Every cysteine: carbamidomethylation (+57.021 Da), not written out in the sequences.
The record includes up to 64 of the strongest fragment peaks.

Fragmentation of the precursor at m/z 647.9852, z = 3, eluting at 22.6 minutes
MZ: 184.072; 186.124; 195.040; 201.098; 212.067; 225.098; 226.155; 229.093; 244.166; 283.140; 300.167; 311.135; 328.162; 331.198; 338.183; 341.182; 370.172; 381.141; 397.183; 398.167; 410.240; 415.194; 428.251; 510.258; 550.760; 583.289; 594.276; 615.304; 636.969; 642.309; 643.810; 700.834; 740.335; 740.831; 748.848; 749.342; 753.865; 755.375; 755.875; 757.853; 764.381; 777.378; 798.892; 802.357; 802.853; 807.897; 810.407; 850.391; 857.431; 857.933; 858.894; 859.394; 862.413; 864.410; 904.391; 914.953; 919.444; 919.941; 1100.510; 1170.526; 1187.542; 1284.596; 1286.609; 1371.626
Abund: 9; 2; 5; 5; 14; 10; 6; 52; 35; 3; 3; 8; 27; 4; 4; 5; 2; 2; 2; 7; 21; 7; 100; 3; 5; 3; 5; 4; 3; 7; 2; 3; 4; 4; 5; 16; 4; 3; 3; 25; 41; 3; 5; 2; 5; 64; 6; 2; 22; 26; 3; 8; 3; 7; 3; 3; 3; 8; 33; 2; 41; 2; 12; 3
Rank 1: NNVSPVSRSHSFSDPSPK (prob. 90%)
Elemental formula: C82H128N26O29
Theoretical neutral mass: 1940.9341 Da
Error: -0.1 ppm
Share of listed intensity explained: 72%
Backbone bonds with an ion: 8 of 17
Neutral mass: 1940.934 Da
Order taken from the database: P5-H10, F12-D14, P17-K18
Matched peaks: 201.098 a2 | 212.067 b2-NH3 | 225.098 internal SH | 226.155 y2-H2O | 229.093 b2 | 244.166 y2 | 300.167 a3 | 311.135 b3-NH3 | 328.162 b3 | 331.198 y3 | 397.183 b4-H2O | 398.167 b4-NH3 | 410.240 y4-H2O | 415.194 b4 | 428.251 y4 | 583.289 b11 2+ | 642.309 precursor-NH3 3+ | 748.848 b14-H2O 2+ | 749.342 b14-NH3 2+ | 755.375 y14-H2O 2+ | 755.875 y14-NH3 2+ | 757.853 b14 2+ | 764.381 y14 2+ | 777.378 y7 | 798.892 y15-H2O 2+ | 807.897 y15 2+ | 857.431 y16 2+ | 857.933 y16 2+ isotope | 864.410 y8

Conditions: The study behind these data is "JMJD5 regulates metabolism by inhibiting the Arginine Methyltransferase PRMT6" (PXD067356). The study covers Homo sapiens and Mus musculus. Recorded for this sample: genotype: JMJD5 catalytically dead mutant. The digestion used trypsin. Mass spectrometer: Orbitrap Fusion Lumos. Fragmentation method: HCD.